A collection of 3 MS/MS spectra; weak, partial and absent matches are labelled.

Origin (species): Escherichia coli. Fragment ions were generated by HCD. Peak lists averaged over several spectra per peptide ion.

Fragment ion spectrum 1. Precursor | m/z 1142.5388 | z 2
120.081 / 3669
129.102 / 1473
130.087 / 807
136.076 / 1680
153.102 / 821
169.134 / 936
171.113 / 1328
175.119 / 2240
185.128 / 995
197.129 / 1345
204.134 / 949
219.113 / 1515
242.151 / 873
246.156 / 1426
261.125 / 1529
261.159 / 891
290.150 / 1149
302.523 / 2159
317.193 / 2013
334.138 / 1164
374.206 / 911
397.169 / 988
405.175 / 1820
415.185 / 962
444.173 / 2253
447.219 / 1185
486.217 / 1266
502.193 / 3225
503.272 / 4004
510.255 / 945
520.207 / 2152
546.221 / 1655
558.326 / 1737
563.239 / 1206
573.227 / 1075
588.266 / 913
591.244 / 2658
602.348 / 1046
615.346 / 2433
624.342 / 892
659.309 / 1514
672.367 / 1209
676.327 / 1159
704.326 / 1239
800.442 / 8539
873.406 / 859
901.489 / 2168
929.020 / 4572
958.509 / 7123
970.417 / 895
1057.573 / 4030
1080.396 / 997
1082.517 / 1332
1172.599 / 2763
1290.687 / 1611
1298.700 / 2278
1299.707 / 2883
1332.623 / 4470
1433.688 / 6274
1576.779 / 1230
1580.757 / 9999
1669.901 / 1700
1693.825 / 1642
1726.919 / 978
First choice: FAADDAIFTC(cam)DVGTPTVWAAR (99%)
Formula: C102H150N26O32S
Theoretical neutral mass: 2283.0630 Da
Source protein: Pyruvate dehydrogenase [ubiquinone] (poxB, P07003)
Protein positions: 369-389
What each peak is: y14 1580.757, y7 800.442, y9 958.509, y13 1433.688, y12 1332.623, y10 1057.573, y4 503.272, imm F 120.081, b5-H2O 502.193, y11 1172.599, b6 591.244, y1 175.119, y8 901.489, b5 520.207, y3 317.193, b4 405.175, y15 1693.825, b2 219.113, y2 246.156, b7 704.326, a6 563.239, int DAIF 447.219, a7 676.327, b3 290.150, b6-H2O 573.227, y5 602.348, int AI 185.128, int DDAI 415.185, int IF 261.159

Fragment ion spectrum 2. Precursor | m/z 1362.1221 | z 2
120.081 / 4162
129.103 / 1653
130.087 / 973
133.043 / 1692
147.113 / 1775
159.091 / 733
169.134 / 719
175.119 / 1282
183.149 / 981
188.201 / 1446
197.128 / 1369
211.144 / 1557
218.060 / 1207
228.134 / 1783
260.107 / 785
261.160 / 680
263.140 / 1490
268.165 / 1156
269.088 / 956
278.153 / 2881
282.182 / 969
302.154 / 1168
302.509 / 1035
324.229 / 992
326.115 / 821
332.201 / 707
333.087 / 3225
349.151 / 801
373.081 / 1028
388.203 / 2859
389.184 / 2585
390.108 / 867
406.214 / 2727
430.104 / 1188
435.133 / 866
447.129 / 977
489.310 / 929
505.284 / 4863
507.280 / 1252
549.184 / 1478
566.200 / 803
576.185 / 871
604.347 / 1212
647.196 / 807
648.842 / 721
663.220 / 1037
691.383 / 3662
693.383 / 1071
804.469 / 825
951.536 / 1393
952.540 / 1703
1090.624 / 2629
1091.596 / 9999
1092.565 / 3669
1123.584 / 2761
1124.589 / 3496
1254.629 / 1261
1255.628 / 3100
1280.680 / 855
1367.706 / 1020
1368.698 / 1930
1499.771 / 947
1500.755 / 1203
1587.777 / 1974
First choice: QVVAM(ox)C(cam)GDGGFSMLMGDFLSVVQMK (70%); or QVVAMC(cam)GDGGFSM(ox)LMGDFLSVVQMK (30%)
Same sequence; the site is what is uncertain.
Source protein: Pyruvate dehydrogenase [ubiquinone] (poxB, P07003)
Protein positions: 426-450
What each peak is under the best match: y4 505.284, imm F 120.081, y6 691.383, y10 isotope 1124.589, int C(cam)GD 333.087, y2 278.153, y3-H2O 388.203, y10 1123.584, y3 406.214, y3-NH3 389.184, b2 228.134, y1 147.113, imm C(cam) 133.043, y1-H2O 129.103, y8 951.536, y11 1254.629, y5 604.347, int LMG 302.154, y12 1367.706, y1-NH3 130.087, int C(cam)GDG 390.108, y7 804.469, int GGFS 349.151

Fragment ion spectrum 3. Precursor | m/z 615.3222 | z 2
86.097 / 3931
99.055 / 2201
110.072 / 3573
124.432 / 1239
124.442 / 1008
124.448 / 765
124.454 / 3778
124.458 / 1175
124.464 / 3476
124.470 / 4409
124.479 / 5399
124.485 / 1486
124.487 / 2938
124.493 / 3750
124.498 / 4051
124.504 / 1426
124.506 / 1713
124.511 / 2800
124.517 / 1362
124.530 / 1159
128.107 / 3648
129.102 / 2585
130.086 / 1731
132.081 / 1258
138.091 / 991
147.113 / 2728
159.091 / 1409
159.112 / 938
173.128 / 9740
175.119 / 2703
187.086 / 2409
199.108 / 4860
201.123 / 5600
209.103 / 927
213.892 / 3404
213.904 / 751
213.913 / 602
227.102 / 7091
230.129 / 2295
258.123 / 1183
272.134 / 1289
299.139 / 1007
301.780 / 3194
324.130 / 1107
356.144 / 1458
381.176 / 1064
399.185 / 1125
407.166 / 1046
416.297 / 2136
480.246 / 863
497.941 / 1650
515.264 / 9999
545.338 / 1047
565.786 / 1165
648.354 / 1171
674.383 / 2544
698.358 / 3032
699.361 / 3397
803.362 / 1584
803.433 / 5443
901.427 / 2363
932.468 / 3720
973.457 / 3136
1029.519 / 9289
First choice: VTPEEEELRK (99%)
Formula: C52H88N14O20
Theoretical neutral mass: 1228.6299 Da
Source protein: Pyruvate dehydrogenase [ubiquinone] (poxB, P07003)
Protein positions: 184-193
What each peak is: y8++ 515.264, a2 173.128, y8 1029.519, b2 201.123, imm L/I 86.097, y7 932.468, y1 147.113, y1-H2O 129.102, y5 674.383, y3 416.297, y1-NH3 130.086, int PEE 356.144, y9++ 565.786, y4 545.338